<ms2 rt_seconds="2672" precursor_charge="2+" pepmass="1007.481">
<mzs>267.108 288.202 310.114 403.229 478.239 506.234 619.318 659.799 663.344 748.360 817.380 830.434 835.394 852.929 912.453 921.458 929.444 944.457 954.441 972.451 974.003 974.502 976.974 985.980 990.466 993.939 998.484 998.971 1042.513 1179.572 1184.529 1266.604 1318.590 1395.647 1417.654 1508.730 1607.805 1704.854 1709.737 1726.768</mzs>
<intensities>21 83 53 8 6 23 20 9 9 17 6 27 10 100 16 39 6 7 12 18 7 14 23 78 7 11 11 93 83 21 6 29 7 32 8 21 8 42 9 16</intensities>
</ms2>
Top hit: [+43.0058]-EHPVIESHPDNALEDLR (high, 99%)
Mods: carbamylation on the N-terminus
Calculated monoisotopic mass: 2012.9552 Da
Bond coverage: 11 of 16
Measured neutral mass: 2012.947 Da
Stretches of unproven order: P9-D10, N11-E14, L16-R17
Fragment annotation: y2 at 288.202, b2 at 310.114, y3 at 403.229, a4 at 478.239, b4 at 506.234, b5 at 619.318, internal PVIESH at 663.344, b6 at 748.360, b7-H2O at 817.380, y7 at 830.434, b7 at 835.394, y15++ at 852.929, y16-H2O++ at 912.453, y16++ at 921.458, a8 at 944.457, b8-H2O at 954.441, b8 at 972.451, precursor-H2O++ at 998.484, precursor-NH3++ at 998.971, y9 at 1042.513, y10 at 1179.572, b10 at 1184.529, y11 at 1266.604, y12 at 1395.647, y13 at 1508.730, y14 at 1607.805, y15 at 1704.854, b15-NH3 at 1709.737, b15 at 1726.768

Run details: Source species: Homo sapiens. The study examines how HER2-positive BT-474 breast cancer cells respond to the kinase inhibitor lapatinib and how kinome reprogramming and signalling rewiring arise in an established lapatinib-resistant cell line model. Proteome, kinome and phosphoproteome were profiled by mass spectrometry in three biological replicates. Sample conditions: strain: BT-474; material: cultured breast cancer cells; extract: full proteome, hydrophilic strong anion exchange fractionation; fraction: 20. The sample was digested using trypsin. The spectra were recorded with HCD fragmentation.